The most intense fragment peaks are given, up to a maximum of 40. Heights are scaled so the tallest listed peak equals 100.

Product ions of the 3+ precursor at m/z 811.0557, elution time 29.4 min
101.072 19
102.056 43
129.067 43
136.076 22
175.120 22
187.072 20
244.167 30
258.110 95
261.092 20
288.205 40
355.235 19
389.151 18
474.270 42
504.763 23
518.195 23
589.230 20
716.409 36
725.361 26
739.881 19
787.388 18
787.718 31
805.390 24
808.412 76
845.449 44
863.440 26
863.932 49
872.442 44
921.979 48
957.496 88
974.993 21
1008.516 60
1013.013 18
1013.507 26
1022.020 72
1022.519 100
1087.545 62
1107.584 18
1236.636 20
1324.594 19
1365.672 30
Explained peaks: 101.07 a2, 102.06 imm(E), 129.07 b2, 136.08 imm(Y), 175.12 y1, 187.07 int. GE, 258.11 b3, 261.09 int. EM, 288.21 y2, 389.15 b4, 474.27 y4, 504.76 y8^2, 518.20 b5, 589.23 b6, 716.41 y6, 725.36 y18^3, 739.88 y12^2, 787.39 y20^3, 787.72 y20^3 iso1, 805.39 precursor-NH3^3, 808.41 y13^2, 845.45 y7, 863.44 y14-H2O^2, 863.93 y14-NH3^2, 872.44 y14^2, 921.98 y15^2, 957.50 y16^2, 1008.52 y8, 1013.01 y17-H2O^2, 1013.51 y17-NH3^2, 1022.02 y17^2, 1022.52 y17^2 iso1, 1087.55 y18^2, 1107.58 y9, 1236.64 y10, 1324.59 b12, 1365.67 y11
Assignment: AGEMEAVQHLEEVYENKGEIR
Match confidence: 0.90
PTMs: none; Precursor error: -1.3 ppm; Intensity explained: 95%; Bond coverage: 18 of 20; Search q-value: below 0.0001; Precursor neutral mass: 2430.145 Da; Residues whose order the peaks leave open: N16-K17, G18-E19

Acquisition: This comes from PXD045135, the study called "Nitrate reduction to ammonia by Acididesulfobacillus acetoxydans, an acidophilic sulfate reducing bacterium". The material is from Acididesulfobacillus acetoxydans. Experimental condition: strain: DSM 29876; material: cells; medium: anoxic basal medium with glycerol and yeast extract; time: mid-exponential phase; treatment: nitrate as electron acceptor (20 mM nitrate). Proteins were subjected to digestion with trypsin. MS instrument: Orbitrap Exploris 480 | fragmentation: HCD.